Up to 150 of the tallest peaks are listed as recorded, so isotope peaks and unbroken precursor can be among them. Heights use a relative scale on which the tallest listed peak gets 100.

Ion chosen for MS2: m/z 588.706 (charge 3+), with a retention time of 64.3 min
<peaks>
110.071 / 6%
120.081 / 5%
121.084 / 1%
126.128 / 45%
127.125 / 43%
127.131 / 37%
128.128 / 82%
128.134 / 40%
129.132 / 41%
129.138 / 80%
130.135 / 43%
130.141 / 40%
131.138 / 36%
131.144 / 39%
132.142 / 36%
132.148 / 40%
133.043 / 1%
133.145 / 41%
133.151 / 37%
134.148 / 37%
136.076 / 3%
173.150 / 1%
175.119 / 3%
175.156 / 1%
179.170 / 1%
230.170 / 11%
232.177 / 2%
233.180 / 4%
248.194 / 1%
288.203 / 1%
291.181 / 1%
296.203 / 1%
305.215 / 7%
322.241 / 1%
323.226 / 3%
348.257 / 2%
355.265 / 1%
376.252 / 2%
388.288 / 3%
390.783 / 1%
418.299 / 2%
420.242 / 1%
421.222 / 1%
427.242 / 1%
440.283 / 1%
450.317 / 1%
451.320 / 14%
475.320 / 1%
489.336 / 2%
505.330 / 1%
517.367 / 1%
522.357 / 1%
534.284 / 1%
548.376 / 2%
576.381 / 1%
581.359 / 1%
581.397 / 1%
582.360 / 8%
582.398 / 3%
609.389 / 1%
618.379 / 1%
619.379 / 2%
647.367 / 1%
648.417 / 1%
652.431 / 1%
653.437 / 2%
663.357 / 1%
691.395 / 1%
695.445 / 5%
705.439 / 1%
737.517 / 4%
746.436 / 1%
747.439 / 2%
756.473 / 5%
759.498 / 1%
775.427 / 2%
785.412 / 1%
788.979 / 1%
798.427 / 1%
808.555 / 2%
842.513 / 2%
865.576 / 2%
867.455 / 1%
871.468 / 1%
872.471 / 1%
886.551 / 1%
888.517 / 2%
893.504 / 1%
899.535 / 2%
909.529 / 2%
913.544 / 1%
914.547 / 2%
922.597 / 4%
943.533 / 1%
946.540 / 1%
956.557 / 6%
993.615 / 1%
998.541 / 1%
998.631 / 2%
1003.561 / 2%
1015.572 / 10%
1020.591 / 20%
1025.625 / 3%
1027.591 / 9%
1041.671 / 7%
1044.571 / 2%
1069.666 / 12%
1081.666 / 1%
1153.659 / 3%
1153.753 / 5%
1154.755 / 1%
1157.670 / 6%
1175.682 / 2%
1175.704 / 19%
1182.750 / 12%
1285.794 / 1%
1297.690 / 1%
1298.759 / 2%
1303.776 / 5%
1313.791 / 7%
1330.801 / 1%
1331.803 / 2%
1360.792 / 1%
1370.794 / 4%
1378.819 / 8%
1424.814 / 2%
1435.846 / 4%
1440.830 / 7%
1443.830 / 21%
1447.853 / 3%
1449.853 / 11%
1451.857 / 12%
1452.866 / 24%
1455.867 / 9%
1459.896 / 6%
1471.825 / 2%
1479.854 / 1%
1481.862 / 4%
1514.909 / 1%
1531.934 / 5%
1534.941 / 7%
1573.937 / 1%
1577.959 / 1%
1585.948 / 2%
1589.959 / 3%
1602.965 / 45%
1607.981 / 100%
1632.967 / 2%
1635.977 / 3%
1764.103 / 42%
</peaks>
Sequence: (tmtpro)-K(tmtpro)AGGFLMK(tmtpro)
Reliability: almost certain
Mods: a TMTpro tag on the N-terminus, a TMTpro tag on K1 and a TMTpro tag on K8; Calculated mass: 1763.0949 Da; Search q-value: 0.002; Source protein: Phosphoglycerate kinase 1 (Pgk1, P16617); Location: 184-191; Protein's organism: Rattus norvegicus; Observed mass: 1763.096 Da; Residues the ladder does not order: none
Assignments: [(120.08, "Imm-F"), (121.08, "Imm-F isotope"), (126.13, "reporter"), (127.13, "reporter"), (127.13, "reporter"), (128.13, "reporter"), (128.13, "reporter"), (129.13, "reporter"), (129.14, "reporter"), (130.14, "reporter"), (130.14, "reporter"), (131.14, "reporter"), (131.14, "reporter"), (132.14, "reporter"), (132.15, "reporter"), (133.15, "reporter"), (133.15, "reporter"), (134.15, "reporter"), (305.22, "tag ion"), (451.32, "y1"), (582.36, "y2"), (695.45, "y3"), (737.52, "b1"), (808.56, "b2"), (842.51, "y4"), (865.58, "b3"), (899.54, "y5"), (922.60, "b4"), (956.56, "y6"), (1027.59, "y7"), (1041.67, "a5"), (1069.67, "b5"), (1154.76, "a6"), (1182.75, "b6"), (1285.79, "a7"), (1313.79, "b7"), (1764.10, "precursor")]

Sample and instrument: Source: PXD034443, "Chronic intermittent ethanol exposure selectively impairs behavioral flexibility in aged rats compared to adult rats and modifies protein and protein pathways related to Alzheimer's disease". The sample was taken from Rattus norvegicus. Experimental condition: material: hippocampus; time: young adult (8 weeks old at start); tmt mix: ethanol gavage and water gavage rats; fraction: 2. Proteolytic enzyme: trypsin. Tandem mass spectra were obtained on Q Exactive HF.